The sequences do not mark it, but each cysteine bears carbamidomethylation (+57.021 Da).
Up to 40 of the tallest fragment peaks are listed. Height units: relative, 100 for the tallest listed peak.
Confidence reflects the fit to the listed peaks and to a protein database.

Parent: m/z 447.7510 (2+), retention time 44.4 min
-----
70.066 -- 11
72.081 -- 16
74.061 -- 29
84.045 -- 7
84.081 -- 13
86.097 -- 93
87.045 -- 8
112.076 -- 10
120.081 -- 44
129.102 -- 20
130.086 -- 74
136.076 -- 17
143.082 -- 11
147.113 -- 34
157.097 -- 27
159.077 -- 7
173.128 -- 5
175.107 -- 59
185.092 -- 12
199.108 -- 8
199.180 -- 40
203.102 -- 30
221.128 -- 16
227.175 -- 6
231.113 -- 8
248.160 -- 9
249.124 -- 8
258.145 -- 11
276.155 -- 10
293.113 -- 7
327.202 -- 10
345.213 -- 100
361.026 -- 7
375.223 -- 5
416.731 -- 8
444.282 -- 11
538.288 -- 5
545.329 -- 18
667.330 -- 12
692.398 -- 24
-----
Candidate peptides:
1) TTFTVPTK (confidence 99%)
PTMs: none
Elemental formula: C41H67N9O13
Calculated monoisotopic mass: 893.4858 Da
Precursor mass error: +1.8 ppm
Cleavages seen: 6 of 7
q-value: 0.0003
Protein: Beta-galactosidase (PBR_0764, D8DY33)
Measured neutral mass: 893.487 Da
Residues the ladder does not order: none
Marked peaks:
  147.113 y1
  248.160 y2
  345.213 y3
  444.282 y4
  545.329 y5
  692.398 y6
  203.102 b2
  129.102 y1-H2O
  130.086 y1-NH3
  327.202 y3-H2O
  185.092 b2-H2O
  74.061 a1
  175.107 a2
  199.108 internal PT
  221.128 internal TF-CO
  231.113 internal TF-H2O
  249.124 internal TF
  70.066 P immonium
  72.081 V immonium
  84.081 K-NH3 immonium
  120.081 F immonium

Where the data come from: Sample from Segatella baroniae B14. Sample details: strain: B14; material: cells; medium: M2-B. Proteolytic enzyme: trypsin. Recorded with HCD fragmentation (instrument: Q Exactive HF).